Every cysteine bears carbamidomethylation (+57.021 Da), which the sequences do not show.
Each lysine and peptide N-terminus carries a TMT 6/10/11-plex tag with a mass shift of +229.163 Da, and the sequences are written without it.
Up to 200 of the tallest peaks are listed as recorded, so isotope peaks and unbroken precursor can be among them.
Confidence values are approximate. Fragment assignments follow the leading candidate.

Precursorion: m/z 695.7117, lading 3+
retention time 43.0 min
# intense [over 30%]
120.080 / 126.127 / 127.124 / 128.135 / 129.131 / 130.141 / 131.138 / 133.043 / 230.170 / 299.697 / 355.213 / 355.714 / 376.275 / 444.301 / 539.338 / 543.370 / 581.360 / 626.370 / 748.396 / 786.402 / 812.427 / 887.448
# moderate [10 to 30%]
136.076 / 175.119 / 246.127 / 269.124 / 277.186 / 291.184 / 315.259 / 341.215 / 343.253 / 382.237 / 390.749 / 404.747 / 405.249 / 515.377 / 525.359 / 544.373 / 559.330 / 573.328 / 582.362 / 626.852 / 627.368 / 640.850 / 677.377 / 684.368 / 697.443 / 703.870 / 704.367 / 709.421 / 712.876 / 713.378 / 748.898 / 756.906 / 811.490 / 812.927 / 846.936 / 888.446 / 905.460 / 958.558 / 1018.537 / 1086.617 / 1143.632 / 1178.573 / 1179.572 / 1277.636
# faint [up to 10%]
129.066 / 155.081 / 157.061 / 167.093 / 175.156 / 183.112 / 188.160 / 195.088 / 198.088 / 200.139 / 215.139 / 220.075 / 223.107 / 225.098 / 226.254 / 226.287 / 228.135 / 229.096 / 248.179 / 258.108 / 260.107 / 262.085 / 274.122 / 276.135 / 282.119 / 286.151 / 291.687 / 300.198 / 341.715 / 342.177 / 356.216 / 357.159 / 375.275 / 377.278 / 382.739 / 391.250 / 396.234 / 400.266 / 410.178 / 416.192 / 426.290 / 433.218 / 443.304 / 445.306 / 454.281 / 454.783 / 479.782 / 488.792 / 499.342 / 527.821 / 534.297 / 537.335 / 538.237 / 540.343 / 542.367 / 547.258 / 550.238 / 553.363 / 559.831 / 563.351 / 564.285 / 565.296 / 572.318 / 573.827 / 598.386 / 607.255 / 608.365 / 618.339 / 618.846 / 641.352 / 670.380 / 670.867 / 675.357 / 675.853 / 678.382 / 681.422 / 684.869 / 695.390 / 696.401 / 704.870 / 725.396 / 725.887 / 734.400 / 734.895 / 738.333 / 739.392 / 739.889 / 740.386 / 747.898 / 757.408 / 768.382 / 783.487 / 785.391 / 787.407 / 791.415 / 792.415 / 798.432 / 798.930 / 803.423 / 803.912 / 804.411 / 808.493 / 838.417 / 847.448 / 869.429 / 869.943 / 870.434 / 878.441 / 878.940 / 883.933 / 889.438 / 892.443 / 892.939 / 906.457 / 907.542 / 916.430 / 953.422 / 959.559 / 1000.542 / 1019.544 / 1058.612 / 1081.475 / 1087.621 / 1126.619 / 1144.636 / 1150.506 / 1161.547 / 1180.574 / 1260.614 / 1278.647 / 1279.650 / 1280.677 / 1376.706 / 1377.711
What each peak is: y1 +R = 175.12; y4 +NFQ = 564.29; y5 +I = 677.38; y6 +N = 791.42; y7 +N = 905.46; y8 +I = 1018.54; y9 +C = 1178.57; y10 +V = 1277.64; y11 +V = 1376.71; b1 +L = 343.25; b2 +T = 444.30; b3 +H = 581.36; b3²⁺ = 291.18; b4 +Q = 709.42; b4²⁺ = 355.21; b5 +V = 808.49; b5²⁺ = 404.75; b6²⁺ +V = 454.28; b7²⁺ +C = 534.30; y2-NH3 = 286.15; y3-NH3 = 433.22; y4-NH3 = 547.26; y9-NH3 = 1161.55; y10-NH3 = 1260.61; b2-H2O = 426.29; b3-H2O = 563.35; b5-NH3²⁺ = 396.23; a1 = 315.26; a3 = 553.36; a4 = 681.42; internal INN = 342.18; Imm-F = 120.08; Imm-C(cam) = 133.04; tag ion = 230.17; reporter = 126.13; reporter = 127.12; reporter = 128.14; reporter = 129.13; reporter = 130.14; reporter = 131.14; b3²⁺ M+1 = 291.69; b4²⁺ M+1 = 355.71; b4²⁺ M+2 = 356.22; b5²⁺ M+1 = 405.25; b2 M+1 = 445.31; b6²⁺ M+1 = 454.78; b3 M+1 = 582.36; y5 M+1 = 678.38; y6 M+1 = 792.42; y7 M+1 = 906.46; y8 M+1 = 1019.54; y9 M+1 = 1179.57; y9 M+2 = 1180.57; y10 M+1 = 1278.65; y10 M+2 = 1279.65; y11 M+1 = 1377.71
Peptide: LTHQVVCINNINFQR
Certainty: firm, 99%
PTMs: only the fixed ones; Elemental formula: C88[13C]4H150N27[15N]O25S; Calculated monoisotopic mass: 2084.1152 Da; Error: -0.9 ppm; Intensity explained: 43%; Cleavages seen: 12 of 14; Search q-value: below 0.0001; Species: Homo sapiens; Order not shown by the fragments: N12-Q14

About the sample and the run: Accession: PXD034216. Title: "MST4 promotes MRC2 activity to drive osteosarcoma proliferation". Organism: Homo sapiens. The sample: strain: SaOS-2; material: osteosarcoma cells; tmt mix: MST4 overexpression and empty vector control, three replicates each. Digestion protease: trypsin. Fragment spectra were generated by HCD and measured on Orbitrap Fusion.